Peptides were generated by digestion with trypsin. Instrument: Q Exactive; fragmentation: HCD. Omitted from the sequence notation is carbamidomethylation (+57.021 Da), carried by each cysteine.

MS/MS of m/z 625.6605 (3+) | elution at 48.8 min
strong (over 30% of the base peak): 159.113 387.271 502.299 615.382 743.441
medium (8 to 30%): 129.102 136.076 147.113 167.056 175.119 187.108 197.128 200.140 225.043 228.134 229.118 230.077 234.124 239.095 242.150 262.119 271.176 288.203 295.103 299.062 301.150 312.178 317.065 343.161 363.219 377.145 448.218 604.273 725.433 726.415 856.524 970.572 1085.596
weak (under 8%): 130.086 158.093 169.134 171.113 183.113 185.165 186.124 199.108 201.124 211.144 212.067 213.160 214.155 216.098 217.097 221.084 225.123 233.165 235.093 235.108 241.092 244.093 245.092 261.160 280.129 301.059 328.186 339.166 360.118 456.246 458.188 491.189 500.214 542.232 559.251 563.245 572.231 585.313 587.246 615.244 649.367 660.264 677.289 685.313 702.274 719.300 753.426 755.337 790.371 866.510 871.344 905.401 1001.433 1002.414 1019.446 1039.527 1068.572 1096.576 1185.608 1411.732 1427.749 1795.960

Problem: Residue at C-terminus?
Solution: Arginine, symbol R.

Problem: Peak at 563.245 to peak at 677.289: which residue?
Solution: Peak-to-peak difference 114.044; matches asparagine (N), residue mass 114.043.

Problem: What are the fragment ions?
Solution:
175.12  y1+ +R
288.20  y2+ +L
387.27  y3+ +V
502.30  y4+ +D
615.38  y5+ +I
743.44  y6+ +Q
856.52  y7+ +I
970.57  y8+ +N
1085.60  y9+ +D
1427.75  y12+ +DNL
187.11  b2+ +SV
301.15  b3+ +N
448.22  b4+ +F
563.25  b5+ +D
677.29  b6+ +N
790.37  b7+ +L
905.40  b8+ +D
1019.45  b9+ +N
158.09  y1-NH3+
271.18  y2-NH3+
725.43  y6-H2O+
726.42  y6-NH3+
363.22  y6-H2O++
1068.57  y9-NH3+
660.26  b6-NH3+
1001.43  b9-H2O+
1002.41  b9-NH3+
159.11  a2+
185.17  int VL-CO
200.14  int NL-CO
201.12  int LD-CO
213.16  int VL
214.16  int IQ-CO
228.13  int NL
229.12  int LD
230.08  int DN
234.12  int NF-CO
242.15  int IQ
262.12  int NF
328.19  int IDV
343.16  int DNL
377.15  int NFD
456.25  int LDNI
458.19  int DNLD
491.19  int NFDN

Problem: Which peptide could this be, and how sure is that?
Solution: {"SVNFDNLDNIQIDVLR": "99%"}

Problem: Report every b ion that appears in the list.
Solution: b2, b3, b4, b5, b6, b7, b8 and b9.

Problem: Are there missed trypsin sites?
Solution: None.

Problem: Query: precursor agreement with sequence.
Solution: Calculated m/z 625.6584 implies an error of +3.3 ppm.